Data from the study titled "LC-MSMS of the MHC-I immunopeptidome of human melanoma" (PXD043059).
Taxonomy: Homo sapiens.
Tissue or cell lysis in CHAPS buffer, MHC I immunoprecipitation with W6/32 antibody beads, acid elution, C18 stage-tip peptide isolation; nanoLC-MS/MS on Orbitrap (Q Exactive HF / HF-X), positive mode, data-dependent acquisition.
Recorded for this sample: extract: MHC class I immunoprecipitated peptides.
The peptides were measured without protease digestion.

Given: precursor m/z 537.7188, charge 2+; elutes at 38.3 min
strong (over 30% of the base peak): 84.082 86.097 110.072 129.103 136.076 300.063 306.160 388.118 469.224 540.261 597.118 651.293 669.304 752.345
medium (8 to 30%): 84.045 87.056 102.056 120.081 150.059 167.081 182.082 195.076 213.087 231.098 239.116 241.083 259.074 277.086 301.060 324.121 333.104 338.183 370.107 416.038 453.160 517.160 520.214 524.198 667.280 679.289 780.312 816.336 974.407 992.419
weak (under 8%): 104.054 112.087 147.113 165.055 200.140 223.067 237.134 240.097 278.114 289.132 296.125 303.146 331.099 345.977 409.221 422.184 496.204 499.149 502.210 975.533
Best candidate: EEM[+15.9949]EAYRM (prob. 99%)
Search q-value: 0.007
Protein match: Pre-mRNA-splicing factor SLU7 (SLU7, O95391)
Protein's organism: Homo sapiens
Neutral mass: 1073.423 Da
Assignments:
* 84.045 = E-H2O immonium
* 102.056 = a1
* 104.054 = M immonium
* 112.087 = R-NH3 immonium
* 136.076 = Y immonium
* 150.059 = y1
* 231.098 = a2
* 241.083 = b2-H2O
* 259.074 = internal-EM[+15.9949]-H2O
* 277.086 = internal-EM[+15.9949]
* 289.132 = y2-NH3
* 306.160 = y2
* 388.118 = b3-H2O
* 469.224 = y3
* 517.160 = b4-H2O
* 540.261 = y4
* 651.293 = y5-H2O
* 669.304 = y5
* 752.345 = y6-CH4SO
* 816.336 = y6